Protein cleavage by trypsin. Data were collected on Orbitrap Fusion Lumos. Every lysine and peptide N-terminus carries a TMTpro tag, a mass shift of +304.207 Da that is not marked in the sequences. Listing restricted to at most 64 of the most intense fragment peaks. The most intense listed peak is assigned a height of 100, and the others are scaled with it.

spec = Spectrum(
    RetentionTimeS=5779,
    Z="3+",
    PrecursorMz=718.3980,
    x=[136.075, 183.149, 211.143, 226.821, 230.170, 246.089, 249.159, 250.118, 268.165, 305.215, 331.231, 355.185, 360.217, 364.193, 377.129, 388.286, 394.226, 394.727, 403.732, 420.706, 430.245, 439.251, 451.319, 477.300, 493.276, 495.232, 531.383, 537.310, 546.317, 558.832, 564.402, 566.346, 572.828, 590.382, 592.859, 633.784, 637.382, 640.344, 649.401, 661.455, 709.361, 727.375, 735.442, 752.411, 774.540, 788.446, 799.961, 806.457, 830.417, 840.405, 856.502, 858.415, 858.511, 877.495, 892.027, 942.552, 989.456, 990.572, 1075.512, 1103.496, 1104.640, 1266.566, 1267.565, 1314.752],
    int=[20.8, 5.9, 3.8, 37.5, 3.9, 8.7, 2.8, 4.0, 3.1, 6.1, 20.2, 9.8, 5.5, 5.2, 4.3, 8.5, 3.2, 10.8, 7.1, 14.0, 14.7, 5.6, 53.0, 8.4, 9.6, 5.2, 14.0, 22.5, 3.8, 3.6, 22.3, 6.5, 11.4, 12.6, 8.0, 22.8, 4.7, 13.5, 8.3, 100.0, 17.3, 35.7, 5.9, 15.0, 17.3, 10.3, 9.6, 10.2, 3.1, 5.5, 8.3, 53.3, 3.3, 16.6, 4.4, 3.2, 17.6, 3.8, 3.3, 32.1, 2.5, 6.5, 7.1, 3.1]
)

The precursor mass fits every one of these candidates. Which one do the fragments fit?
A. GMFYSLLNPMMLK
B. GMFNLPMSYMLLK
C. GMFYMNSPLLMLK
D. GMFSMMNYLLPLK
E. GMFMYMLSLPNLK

D. Matched b and y ions: 4 for A, 4 for B, 4 for C, 12 for D and 4 for E.

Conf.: 99%
Marked peaks:
mz,ion
136.075,Imm-Y
183.149,LP-CO internal
211.143,LP internal
246.089,MN internal
305.215,whole tag
331.231,y3(2+)
377.129,MMN internal
451.319,y1
493.276,b2
564.402,y2
640.344,b3
661.455,y3
709.361,b4-H2O
727.375,b4
774.540,y4
830.417,a5
840.405,b5-H2O
858.415,b5
989.456,b6
1103.496,b7
1266.566,b8
1267.565,b8 iso1